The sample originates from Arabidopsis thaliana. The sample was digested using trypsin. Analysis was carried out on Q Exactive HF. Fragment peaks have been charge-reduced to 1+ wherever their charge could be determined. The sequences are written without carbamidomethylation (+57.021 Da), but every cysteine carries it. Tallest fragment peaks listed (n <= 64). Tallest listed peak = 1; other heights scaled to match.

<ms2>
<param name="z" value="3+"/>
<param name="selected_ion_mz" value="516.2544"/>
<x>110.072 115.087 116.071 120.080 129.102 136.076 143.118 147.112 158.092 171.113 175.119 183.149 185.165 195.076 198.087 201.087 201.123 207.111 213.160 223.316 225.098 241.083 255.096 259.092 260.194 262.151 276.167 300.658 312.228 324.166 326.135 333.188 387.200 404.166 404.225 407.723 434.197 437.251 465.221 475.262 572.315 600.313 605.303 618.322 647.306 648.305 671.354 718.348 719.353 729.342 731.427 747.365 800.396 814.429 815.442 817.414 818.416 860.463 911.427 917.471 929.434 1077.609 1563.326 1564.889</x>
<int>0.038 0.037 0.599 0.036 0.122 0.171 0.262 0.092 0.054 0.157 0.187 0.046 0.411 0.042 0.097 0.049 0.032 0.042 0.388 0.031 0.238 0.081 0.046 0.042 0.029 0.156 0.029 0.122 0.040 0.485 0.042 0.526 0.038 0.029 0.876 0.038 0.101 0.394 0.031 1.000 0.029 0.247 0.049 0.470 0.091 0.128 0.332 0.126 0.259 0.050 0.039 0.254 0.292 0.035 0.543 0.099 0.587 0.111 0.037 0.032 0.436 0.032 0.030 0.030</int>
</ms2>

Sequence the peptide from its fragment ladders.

A precursor at m/z 516.2544 with charge 3+ means a neutral mass of 1545.741 Da.

y-ion ladder, read starting at the C-terminus, from H2O plus a proton (19.018):
y1 175.119: +156.101 = R
y2 276.167: +101.048 = T
y3 333.188: +57.021 = G
y4 404.225: +71.037 = A
y5 475.262: +71.037 = A
y6 618.322: +143.060 = E(+14.02)
y7 747.365: +129.043 = E
From the final y ion to the whole peptide (MH+): 799.38 = a stretch of undetermined residues

b ladder, starting at 1.007 for a proton, read from the N-terminus:
b2 225.098: +224.091 = perhaps H + S (order unknown)
b3 324.166: +99.068 = V
b4 437.251: +113.085 = L/I
b5 600.313: +163.062 = Y
b6 671.354: +71.041 = A
b7 800.396: +129.042 = E
b8 929.434: +129.038 = E

These singly charged ions give only part of the sequence: {224.091}VLYAEEE[Methyl]AAGTR. I and L are not distinguished.

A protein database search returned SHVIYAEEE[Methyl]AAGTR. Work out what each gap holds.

Gap 224.091 -> SH (224.091)
Calculated mass 1545.742 Da; observed 1545.741 Da.

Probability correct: 90%
What each peak is: 175.119 = y(1) | 276.167 = y(2) | 333.188 = y(3) | 404.225 = y(4) | 475.262 = y(5) | 618.322 = y(6) | 747.365 = y(7) | 225.098 = b(2) | 324.166 = b(3) | 437.251 = b(4) | 600.313 = b(5) | 300.658 = b(5)(2+) | 671.354 = b(6) | 800.396 = b(7) | 929.434 = b(8) | 465.221 = b(8)(2+) | 158.092 = y(1)-NH3 | 387.200 = y(4)-NH3 | 911.427 = b(8)-H2O | 572.315 = a(5) | 185.165 = internal VI-CO | 201.087 = internal AE | 213.160 = internal VI | 241.083 = internal EE-H2O | 259.092 = internal EE | 110.072 = imm. H | 136.076 = imm. Y